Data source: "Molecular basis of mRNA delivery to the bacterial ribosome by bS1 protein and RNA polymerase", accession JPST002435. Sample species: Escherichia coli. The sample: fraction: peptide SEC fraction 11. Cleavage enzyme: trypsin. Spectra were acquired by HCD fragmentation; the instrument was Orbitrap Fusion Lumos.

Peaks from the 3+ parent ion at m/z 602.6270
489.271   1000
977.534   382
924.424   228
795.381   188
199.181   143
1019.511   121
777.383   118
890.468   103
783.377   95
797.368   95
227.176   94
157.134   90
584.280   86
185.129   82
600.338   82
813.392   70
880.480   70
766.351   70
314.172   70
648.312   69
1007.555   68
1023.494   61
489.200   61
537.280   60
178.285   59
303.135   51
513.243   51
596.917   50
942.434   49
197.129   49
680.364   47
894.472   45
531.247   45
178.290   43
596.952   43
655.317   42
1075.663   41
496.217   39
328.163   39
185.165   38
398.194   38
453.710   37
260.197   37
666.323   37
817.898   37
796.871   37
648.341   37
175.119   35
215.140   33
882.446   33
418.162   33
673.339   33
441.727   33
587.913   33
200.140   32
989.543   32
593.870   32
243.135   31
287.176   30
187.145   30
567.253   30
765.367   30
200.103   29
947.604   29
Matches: no reliable match
Neutral mass: 1804.859 Da